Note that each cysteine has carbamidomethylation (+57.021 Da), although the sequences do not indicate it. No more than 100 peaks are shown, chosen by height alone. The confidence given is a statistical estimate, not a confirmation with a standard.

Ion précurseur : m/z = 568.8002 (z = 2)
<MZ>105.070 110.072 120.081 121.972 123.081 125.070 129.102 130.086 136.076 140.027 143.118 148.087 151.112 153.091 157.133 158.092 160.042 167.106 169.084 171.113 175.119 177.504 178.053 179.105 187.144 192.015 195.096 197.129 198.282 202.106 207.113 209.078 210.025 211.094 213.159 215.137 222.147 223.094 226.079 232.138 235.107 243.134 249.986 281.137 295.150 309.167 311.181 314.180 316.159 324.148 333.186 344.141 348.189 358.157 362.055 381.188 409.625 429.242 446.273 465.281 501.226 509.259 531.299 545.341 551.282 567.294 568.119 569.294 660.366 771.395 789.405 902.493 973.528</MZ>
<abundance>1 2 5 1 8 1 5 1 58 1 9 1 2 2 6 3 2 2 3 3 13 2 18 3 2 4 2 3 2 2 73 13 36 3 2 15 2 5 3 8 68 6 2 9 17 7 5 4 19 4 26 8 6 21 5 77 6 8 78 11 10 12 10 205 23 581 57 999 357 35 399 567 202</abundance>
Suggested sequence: YALEDVLTGR (0.99)
PTMs: none | Formula: C50H81N13O17 | Precursor mass error: -1.3 ppm | Share of listed intensity explained: 52% | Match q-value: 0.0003 | From protein: Uncharacterized protein (CHLRE_10g420000v5, A0A2K3D943) | Position in protein: 125-134 | Organism: Chlamydomonas reinhardtii | Precursor neutral mass: 1135.586 Da | Order not shown by the fragments: none
Interpreted peaks: 902.493 -> y8 | 789.405 -> y7 | 660.366 -> y6 | 545.341 -> y5 | 973.528 -> y9 | 446.273 -> y4 | 207.113 -> a2 | 235.107 -> b2 | 136.076 -> Imm-Y | 771.395 -> y7-H2O | 333.186 -> y3 | 358.157 -> internal LED | 316.159 -> y3-NH3 | 215.137 -> internal LT | 175.119 -> y1 | 232.138 -> y2 | 429.242 -> y4-NH3 | 243.134 -> internal LE | 348.189 -> b3 | 158.092 -> y1-NH3 | 197.129 -> internal LT-H2O | 213.159 -> internal VL | 187.144 -> internal LT-CO

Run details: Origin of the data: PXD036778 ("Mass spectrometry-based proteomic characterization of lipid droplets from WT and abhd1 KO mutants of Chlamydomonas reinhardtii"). Sample organism: Chlamydomonas reinhardtii. Experimental condition: material: isolated lipid droplets; treatment: nitrogen starvation; genotype: abhd1-1 knockout. Proteins were subjected to digestion with trypsin. MS instrument: Q Exactive HF.